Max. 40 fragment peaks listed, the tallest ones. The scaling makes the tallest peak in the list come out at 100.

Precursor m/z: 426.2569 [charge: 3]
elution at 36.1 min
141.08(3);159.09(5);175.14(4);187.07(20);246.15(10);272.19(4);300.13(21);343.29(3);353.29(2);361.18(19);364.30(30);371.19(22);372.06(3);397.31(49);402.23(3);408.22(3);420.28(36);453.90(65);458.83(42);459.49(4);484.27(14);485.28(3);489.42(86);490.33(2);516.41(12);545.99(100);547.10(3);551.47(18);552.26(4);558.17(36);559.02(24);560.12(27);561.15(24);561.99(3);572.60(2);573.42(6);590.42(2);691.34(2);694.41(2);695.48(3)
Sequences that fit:
1. GELALK(tmtpro)DAR (99%)
Molecular formula: C49[13C]7H98N14[15N]2O17 | Mass error: +1.4 ppm | Cleavages seen: 7 of 8
Explained peaks:
141.08(3) "unassigned";159.09(5) "a2";175.14(4) "y1";187.07(20) "b2";246.15(10) "y2";272.19(4) "a3";300.13(21) "b3";343.29(3) "unassigned";353.29(2) "unassigned";361.18(19) "y3";364.30(30) "y7³⁺";371.19(22) "b4";372.06(3) "b4 M+1";397.31(49) "y4²⁺";402.23(3) "unassigned";408.22(3) "unassigned";420.28(36) "parent-H2O³⁺";453.90(65) "y5²⁺";458.83(42) "b6²⁺";459.49(4) "unassigned";484.27(14) "b5";485.28(3) "b5 M+1";489.42(86) "y6²⁺";490.33(2) "unassigned";516.41(12) "b7²⁺";545.99(100) "y7²⁺";547.10(3) "unassigned";551.47(18) "unassigned";552.26(4) "unassigned";558.17(36) "unassigned";559.02(24) "unassigned";560.12(27) "unassigned";561.15(24) "unassigned";561.99(3) "unassigned";572.60(2) "unassigned";573.42(6) "unassigned";590.42(2) "unassigned";691.34(2) "unassigned";694.41(2) "unassigned";695.48(3) "unassigned"

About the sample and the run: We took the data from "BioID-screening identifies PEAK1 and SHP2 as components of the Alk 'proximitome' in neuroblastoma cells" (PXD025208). Source organism: Homo sapiens. Peptides were produced with trypsin as the protease. Instrument and fragmentation method: Orbitrap Fusion Lumos, CID. MS2 resolution: low (0.5 m/z tolerance).